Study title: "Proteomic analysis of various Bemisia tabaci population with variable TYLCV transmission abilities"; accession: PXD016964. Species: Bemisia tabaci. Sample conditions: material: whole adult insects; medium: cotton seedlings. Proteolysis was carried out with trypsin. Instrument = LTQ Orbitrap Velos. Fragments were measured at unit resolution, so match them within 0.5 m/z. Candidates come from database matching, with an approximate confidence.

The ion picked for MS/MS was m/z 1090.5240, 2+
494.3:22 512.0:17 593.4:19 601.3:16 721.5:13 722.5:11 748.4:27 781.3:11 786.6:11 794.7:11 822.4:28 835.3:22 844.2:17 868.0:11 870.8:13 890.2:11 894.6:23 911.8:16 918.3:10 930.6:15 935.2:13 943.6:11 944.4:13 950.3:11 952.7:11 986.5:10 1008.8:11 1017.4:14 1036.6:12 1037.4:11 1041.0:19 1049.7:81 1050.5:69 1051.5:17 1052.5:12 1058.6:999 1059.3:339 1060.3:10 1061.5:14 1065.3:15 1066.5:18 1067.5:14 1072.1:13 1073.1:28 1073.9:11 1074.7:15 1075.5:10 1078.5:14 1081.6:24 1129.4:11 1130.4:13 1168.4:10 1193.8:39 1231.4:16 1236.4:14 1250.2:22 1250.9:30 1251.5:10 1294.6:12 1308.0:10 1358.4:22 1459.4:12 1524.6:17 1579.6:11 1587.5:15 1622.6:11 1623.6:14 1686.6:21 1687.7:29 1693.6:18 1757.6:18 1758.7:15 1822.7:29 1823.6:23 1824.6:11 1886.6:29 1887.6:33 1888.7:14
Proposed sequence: RSGSNVFSM[Oxidation]FTQTQVAEFK [highly likely, 90%]
Modified residues: oxidation on M9
Cleavages seen: 5 of 18
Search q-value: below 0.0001
Protein: EF-hand domain-containing protein (BEMITA_LOCUS13021, A0A9P0FA61)
Position in protein: 50-68
Taxon: Bemisia tabaci
Annotation:
- 494.3: y4+
- 748.4: b7+
- 822.4: y7+
- 835.3: b8+
- 1081.6: prec-H2O++
- 1358.4: b12+
- 1686.6: b15+
- 1886.6: b17+
- 1887.6: b17+ 13C